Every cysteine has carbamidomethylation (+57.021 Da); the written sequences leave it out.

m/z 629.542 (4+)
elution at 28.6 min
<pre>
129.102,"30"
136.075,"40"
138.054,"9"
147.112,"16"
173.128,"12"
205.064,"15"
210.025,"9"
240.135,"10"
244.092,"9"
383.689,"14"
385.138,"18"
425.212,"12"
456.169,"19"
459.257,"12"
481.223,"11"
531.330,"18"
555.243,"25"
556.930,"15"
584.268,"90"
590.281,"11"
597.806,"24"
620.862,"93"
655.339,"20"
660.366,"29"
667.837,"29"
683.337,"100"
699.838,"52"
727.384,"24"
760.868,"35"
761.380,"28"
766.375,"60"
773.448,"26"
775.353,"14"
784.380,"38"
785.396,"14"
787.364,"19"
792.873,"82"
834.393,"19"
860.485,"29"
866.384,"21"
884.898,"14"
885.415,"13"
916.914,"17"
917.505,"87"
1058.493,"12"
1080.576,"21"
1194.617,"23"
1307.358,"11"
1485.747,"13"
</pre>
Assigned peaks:
y1 +K 147.112
y4 +QQK 531.330
y5 +E 660.366
y6 +L 773.448
y7 +S 860.485
y8 +G 917.505
y8 2+ 459.257
y9 +Y 1080.576
y10 +N 1194.617
y10 2+ 597.806
y12 2+ +GM[Oxidation] 699.838
y14 2+ +GE 792.873
y15 2+ +M[Oxidation] 866.384
y16 2+ +T 916.914
b6 584.268
b7 +V 683.337
b8 +T 784.380
y1-H2O 129.102
y12-CH4SO 2+ 667.837
y14-CH4SO 2+ 760.868
y15-CH4SO 2+ 834.393
b8-H2O 766.375
b8-H2O 2+ 383.689
a7 655.339
internal M[Oxidation]G 205.064
internal GEG 244.092
internal PGDD 385.138
internal PGDDAV 555.243
Imm-Y 136.075
Candidate peptides: {"KPGDDAVTM[Oxidation]GEGM[Oxidation]NYGSLEQQKK": "99%"}
Molecular formula: C103H167N29O40S2 | Monoisotopic mass: 2514.1367 Da | Cleavages seen: 13 of 22 | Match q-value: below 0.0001 | From protein: Eukaryotic initiation factor-3 subunit 10, putative (TGME49_201680, S8GP08) | Position in protein: 362-384 | Precursor neutral mass: 2514.139 Da

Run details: The material is from Toxoplasma gondii ME49. Conditions of this sample: strain: ME49; extract: in-gel tryptic digest. The protease used was trypsin. Measurements were performed with Orbitrap Eclipse as the instrument.